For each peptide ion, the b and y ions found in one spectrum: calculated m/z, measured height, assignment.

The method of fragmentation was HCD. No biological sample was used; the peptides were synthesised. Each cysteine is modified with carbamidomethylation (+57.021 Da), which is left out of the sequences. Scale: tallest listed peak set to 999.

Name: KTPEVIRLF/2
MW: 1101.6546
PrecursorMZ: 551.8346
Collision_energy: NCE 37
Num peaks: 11
166.086 34 y1
230.150 68 b2
279.170 8 y2
435.271 46 y3
437.263 228 y7(2+)
487.787 9 y8(2+)
548.355 100 y4
647.424 296 y5
776.466 269 y6
873.519 999 y7
974.567 125 y8

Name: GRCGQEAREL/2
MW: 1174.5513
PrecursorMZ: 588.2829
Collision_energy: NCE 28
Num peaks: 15
132.102 57 y1
214.130 203 b2
380.164 80 b7(2+)
417.246 148 y3
458.214 624 b8(2+)
481.722 134 y8(2+)
488.283 999 y4
522.736 458 b9(2+)
559.241 229 b5
617.325 240 y5
688.283 984 b6
745.384 132 y6
759.320 345 b7
802.405 548 y7
962.436 826 y8

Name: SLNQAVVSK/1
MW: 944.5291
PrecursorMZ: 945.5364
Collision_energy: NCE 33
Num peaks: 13
147.113 69 y1
201.123 126 b2
234.145 200 y2
315.166 165 b3
333.213 318 y3
432.282 416 y4
443.225 321 b4
503.319 274 y5
514.262 999 b5
613.330 455 b6
631.377 70 y6
712.399 178 b7
745.420 100 y7

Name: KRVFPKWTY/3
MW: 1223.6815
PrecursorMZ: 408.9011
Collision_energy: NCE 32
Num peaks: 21
143.105 3 b2(2+)
182.081 999 y1
192.640 34 b3(2+)
266.174 84 b4(2+)
283.129 169 y2
285.203 96 b2
299.155 4 y4(2+)
314.700 127 b5(2+)
347.682 91 y5(2+)
378.748 150 b6(2+)
384.272 64 b3
469.208 54 y3
471.787 169 b7(2+)
522.311 183 b8(2+)
531.340 220 b4
548.801 11 y8(2+)
597.303 86 y4
628.393 244 b5
694.356 144 y5
756.488 184 b6
942.567 4 b7

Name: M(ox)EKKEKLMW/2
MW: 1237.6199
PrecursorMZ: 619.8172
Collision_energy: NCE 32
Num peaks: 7
205.097 975 y1
336.138 462 y2
452.252 188 b7(2+)
517.772 999 b8(2+)
706.359 182 y5
834.454 265 y6
903.497 271 b7

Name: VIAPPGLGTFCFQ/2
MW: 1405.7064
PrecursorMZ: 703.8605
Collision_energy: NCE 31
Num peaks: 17
147.076 999 y1
213.160 808 b2
284.197 203 b3
294.145 867 y2
381.250 42 b4
454.175 245 y3
535.324 123 b6
601.244 72 y4
648.408 351 b7
759.313 94 y6
806.477 108 b9
929.419 85 y8
953.545 119 b10
1026.471 314 y9
1113.576 175 b11
1123.524 793 y10
1260.645 59 b12